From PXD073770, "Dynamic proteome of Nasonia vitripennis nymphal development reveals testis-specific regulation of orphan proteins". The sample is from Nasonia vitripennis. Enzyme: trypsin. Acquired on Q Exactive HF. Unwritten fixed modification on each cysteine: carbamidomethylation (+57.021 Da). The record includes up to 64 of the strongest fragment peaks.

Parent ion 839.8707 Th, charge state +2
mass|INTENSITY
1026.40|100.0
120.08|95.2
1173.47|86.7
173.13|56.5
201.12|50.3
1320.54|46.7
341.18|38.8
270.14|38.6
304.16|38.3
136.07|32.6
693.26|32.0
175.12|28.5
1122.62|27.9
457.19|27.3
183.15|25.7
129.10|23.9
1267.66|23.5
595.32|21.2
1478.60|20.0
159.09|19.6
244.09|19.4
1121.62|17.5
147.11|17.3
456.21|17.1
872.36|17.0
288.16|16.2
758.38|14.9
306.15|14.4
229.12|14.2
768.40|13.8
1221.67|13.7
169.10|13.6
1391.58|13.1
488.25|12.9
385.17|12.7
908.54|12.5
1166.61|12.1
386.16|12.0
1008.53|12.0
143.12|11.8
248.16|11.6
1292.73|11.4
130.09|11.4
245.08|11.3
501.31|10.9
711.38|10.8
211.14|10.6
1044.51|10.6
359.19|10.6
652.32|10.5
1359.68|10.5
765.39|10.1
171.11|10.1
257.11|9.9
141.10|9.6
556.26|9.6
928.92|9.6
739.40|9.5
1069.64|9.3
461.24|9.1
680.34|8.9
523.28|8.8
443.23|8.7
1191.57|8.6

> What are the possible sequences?
SLSAFFWFCNDER
Confidence: very strong

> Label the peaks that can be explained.
120.08 = immonium F, 159.09 = immonium W, 173.13 = a2, 175.12 = y1, 201.12 = b2, 245.08 = internal DE, 270.14 = b3-H2O, 288.16 = b3, 304.16 = y2, 306.15 = internal SAF, 341.18 = b4-H2O, 359.19 = b4, 488.25 = b5-H2O, 693.26 = y5, 1026.40 = y7, 1173.47 = y8, 1320.54 = y9, 1391.58 = y10, 1478.60 = y11
Another precursor seems to contribute: EAPITEEFFIVINR, charge 2, m/z 839.45; its peaks: 501.31 = y4, 908.54 = y7, 1166.61 = y9, 1267.66 = y10